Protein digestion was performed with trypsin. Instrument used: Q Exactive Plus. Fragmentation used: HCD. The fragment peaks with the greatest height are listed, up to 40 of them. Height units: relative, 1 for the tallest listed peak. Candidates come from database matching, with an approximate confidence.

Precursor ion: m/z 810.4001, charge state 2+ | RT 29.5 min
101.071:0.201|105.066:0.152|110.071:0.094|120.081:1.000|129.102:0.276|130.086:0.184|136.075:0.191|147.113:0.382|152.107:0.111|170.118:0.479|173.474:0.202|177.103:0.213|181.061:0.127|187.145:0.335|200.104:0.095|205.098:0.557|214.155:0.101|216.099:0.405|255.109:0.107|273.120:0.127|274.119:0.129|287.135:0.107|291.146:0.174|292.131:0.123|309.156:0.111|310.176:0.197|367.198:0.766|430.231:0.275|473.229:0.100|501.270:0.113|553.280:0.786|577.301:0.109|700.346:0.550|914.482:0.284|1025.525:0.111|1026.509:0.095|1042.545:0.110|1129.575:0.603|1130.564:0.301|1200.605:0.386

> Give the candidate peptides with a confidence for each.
{"FGSQASQK(hib)FWGYK": 0.90}

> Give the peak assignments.
101.07 is immonium Q, 120.08 is immonium F, 129.10 is y1-H2O, 130.09 is y1-NH3, 136.08 is immonium Y, 147.11 is y1, 177.10 is a2, 200.10 is int QA, 205.10 is b2, 216.10 is int SQ, 255.11 is int GSQ-H2O, 273.12 is int GSQ, 274.12 is b3-H2O, 287.14 is int SQA, 292.13 is b3, 310.18 is y2, 367.20 is y3, 430.23 is int SQK(hib), 501.27 is int ASQK(hib), 553.28 is y4, 577.30 is int SQK(hib)F, 700.35 is y5, 914.48 is y6, 1025.53 is y7-NH3, 1042.55 is y7, 1129.58 is y8, 1200.61 is y9

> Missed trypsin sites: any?
No.